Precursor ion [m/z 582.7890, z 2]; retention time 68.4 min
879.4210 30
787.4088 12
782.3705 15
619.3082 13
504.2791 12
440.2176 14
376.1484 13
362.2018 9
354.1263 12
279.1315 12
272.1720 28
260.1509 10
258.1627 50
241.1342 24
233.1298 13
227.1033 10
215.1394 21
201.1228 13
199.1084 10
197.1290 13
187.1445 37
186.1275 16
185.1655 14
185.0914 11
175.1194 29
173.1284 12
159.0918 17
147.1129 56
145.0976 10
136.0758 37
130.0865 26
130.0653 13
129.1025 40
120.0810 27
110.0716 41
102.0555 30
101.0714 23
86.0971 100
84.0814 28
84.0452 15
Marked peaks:
- 147.1129: y1 +K
- 362.2018: y3 +SQ
- 504.2791: y5 +AA
- 619.3082: y6 +D
- 782.3705: y7 +Y
- 879.4210: y8 +P
- 440.2176: y8^2+
- 129.1025: y1-H2O
- 130.0865: y1-NH3
- 258.1627: a2
- 376.1484: internal PYD
- 84.0452: imm. Q-NH3
- 84.0814: imm. K-NH3
- 101.0714: imm. Q
- 136.0758: imm. Y
- 159.0918: imm. W
Rank 1: WVPYDAASQK - 0.99
Mods: none
Chemical formula: C54H77N13O16
Monoisotopic mass: 1163.5611 Da
Backbone bonds with an ion: 6 of 9
Protein match: HECT-type E3 ubiquitin transferase (eel-1, U4PBY0)
Position in protein: 1794-1803
Taxon: Caenorhabditis elegans
Measured neutral mass: 1163.563 Da

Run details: The study covers Caenorhabditis elegans and Homo sapiens. Digestion protease: trypsin. Spectra from Q Exactive HF, fragmentation method HCD.